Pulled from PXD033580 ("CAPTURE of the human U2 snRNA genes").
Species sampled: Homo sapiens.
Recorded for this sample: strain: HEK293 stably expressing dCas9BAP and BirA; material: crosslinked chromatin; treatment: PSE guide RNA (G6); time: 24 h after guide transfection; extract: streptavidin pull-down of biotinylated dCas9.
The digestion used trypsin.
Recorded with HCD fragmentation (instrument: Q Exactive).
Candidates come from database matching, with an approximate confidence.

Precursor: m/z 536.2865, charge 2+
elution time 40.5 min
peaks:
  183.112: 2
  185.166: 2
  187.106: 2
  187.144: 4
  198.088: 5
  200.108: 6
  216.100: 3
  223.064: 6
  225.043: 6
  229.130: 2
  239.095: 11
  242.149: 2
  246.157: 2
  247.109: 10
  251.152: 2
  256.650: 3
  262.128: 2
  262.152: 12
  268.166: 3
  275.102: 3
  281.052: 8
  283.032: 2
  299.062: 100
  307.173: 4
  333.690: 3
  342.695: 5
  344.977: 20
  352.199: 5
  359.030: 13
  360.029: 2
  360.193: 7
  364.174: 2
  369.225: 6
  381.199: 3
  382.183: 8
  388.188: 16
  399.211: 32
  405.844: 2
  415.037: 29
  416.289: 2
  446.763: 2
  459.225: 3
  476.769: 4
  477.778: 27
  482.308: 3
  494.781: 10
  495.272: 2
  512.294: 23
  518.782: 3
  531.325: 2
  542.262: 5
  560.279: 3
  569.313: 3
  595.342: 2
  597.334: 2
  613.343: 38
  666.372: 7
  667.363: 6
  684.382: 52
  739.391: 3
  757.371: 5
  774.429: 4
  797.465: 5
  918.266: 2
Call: [Gln->pyro-Glu]-QYIATIHSR
Estimated confidence: confident
Modified residues: cyclisation to pyroglutamate on the N-terminus
Error: +7.0 ppm
Explained intensity: 44%
Bond coverage: 6 of 8
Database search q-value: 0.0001
Protein match: Nuclear pore complex protein Nup205 (NUP205, Q92621)
Species: Homo sapiens
Measured neutral mass: 1070.558 Da
Residues whose order the peaks leave open: Q1-Y2, S8-R9
What each peak is:
y2	262.152
y3	399.211
y4	512.294
y4²⁺	256.650
y5	613.343
y5²⁺	307.173
y6	684.382
y6²⁺	342.695
y7	797.465
b2	275.102
b3	388.188
b4	459.225
b5	560.279
y3-H2O	381.199
y3-NH3	382.183
y4-NH3	495.272
y6-H2O	666.372
y6-H2O²⁺	333.690
b5-H2O	542.262
a2	247.109
a3	360.193
IH internal	251.152
TIH internal	352.199